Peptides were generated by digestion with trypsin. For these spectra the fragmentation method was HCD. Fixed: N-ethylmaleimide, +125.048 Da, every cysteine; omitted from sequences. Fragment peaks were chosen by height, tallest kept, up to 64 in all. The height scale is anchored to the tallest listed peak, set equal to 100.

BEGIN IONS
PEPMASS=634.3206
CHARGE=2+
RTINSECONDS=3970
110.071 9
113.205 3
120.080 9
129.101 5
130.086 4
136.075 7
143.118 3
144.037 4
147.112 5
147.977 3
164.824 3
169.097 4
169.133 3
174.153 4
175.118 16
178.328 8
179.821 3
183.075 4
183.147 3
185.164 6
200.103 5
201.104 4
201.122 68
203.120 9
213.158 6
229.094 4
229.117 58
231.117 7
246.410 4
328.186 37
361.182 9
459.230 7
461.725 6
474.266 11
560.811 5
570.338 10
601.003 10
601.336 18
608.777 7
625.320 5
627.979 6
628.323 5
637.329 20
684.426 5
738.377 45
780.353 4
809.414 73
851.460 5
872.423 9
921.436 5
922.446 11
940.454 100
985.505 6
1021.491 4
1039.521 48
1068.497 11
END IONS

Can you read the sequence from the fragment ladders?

The precursor at m/z 634.3206, charge 2+, has a neutral mass of 1266.627 Da.

For the y series, read from the C-terminus and start from water plus a proton (19.018):
y1 175.118: +156.100 = R
y? 361.182: +186.064 = possibly W, or A + D, or E + G (order not shown)
y? 474.266: +113.084 = L/I
y? 637.329: +163.063 = Y
y? 738.377: +101.048 = T
y? 809.414: +71.037 = A
y? 940.454: +131.040 = M
y? 1039.521: +99.067 = V
Last y ion to whole peptide (MH+): 228.11 = possibly D + L/I, or E + V, or M + P (order not shown)

b-ion series, N-terminus onward, starting at 1.007 (a proton):
b2 229.117: +228.110 = possibly D + L/I, or E + V, or M + P (order not shown)
b3 328.186: +99.069 = V
b4 459.230: +131.044 = M

These singly charged ions give only part of the sequence: <gap 228.110>VMATYL<gap 186.064>R. Leu and Ile weigh the same, so both are written L.

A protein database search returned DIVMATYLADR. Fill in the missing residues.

The gap of 228.110 is DI, calculated 228.111.
The gap of 186.064 is AD, calculated 186.064.
Calculated mass 1266.628 Da; observed 1266.627 Da.

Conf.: 0.99
Peak assignments: imm. Y (136.075), y1 (175.118), IV-CO internal (185.164), a2 (201.122), VM-CO internal (203.120), IV internal (213.158), b2 (229.117), VM internal (231.117), b3 (328.186), y3 (361.182), b4 (459.230), y8-H2O 2+ (461.725), y4 (474.266), parent-H2O 2+ (625.320), y5 (637.329), y6 (738.377), y7 (809.414), y8-H2O (922.446), y8 (940.454), y9 (1039.521)